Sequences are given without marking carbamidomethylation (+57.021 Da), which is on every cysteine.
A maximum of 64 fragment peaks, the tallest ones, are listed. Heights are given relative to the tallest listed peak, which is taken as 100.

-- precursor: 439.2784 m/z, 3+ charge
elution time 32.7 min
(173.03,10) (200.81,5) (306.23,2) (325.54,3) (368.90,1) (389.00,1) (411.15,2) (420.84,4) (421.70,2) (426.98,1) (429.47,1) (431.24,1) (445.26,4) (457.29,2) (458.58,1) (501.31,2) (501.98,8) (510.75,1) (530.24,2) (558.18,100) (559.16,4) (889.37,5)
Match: SIILPYKIVNR
Confidence in the match: highly likely, 90%
Precursor error: +8.4 ppm
Bond coverage: 4 of 10
Species: Trichococcus patagoniensis
Measured neutral mass: 1314.813 Da
Order taken from the database: S1-I2, P5-K7, I8-R11
Ions assigned:
m/z 173.03: a2
m/z 200.81: b2
m/z 445.26: y7²⁺
m/z 501.31: y4
m/z 501.98: y8²⁺
m/z 558.18: y9²⁺
m/z 889.37: y7

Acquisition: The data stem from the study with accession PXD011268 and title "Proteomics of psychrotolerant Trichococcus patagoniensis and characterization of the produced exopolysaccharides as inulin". The sample originates from Trichococcus patagoniensis. Cleaved with trypsin. The measurements used LTQ Orbitrap as the mass spectrometer and CID for fragmentation. The fragment scans are low resolution (about ±0.5 m/z).